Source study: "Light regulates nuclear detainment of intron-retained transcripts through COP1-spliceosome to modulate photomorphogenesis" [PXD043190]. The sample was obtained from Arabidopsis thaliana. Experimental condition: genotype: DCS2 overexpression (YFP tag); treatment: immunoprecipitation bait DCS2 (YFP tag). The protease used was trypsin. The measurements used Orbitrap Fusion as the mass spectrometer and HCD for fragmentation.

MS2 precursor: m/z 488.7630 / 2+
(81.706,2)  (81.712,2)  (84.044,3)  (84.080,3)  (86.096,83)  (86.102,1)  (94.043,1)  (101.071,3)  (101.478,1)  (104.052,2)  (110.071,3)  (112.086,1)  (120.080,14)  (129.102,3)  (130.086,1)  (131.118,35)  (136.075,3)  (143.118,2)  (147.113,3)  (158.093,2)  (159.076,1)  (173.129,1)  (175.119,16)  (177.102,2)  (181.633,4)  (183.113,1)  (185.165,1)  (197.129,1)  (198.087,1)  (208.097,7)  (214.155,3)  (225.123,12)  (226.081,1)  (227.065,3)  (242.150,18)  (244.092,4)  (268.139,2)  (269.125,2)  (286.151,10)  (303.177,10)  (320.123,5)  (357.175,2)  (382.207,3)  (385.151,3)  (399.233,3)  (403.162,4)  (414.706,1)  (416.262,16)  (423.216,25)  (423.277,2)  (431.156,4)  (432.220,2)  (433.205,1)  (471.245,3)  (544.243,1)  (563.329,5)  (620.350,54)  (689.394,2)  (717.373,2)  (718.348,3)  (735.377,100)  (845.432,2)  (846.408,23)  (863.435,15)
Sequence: LQDGFLQR [99%]
Mods: none
Precursor error: -2.4 ppm
Intensity explained: 79%
Bonds covered: 7 of 7
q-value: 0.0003
Ions assigned: imm Q-NH3 (84.044), imm L/I (86.096), imm Q (101.071), imm R-NH3 (112.086), imm F (120.080), y1-NH3 (158.093), y1 (175.119), a2 (214.155), b2-NH3 (225.123), b2 (242.150), int(QD) (244.092), y2-NH3 (286.151), y2 (303.177), int(DGF) (320.123), b3 (357.175), y3-NH3 (399.233), y3 (416.262), y7-H2O++ (423.216), y7++ (432.220), int(DGFL) (433.205), b5-NH3 (544.243), y4 (563.329), y5 (620.350), y6-H2O (717.373), y6-NH3 (718.348), y6 (735.377), y7-H2O (845.432), y7-NH3 (846.408), y7 (863.435)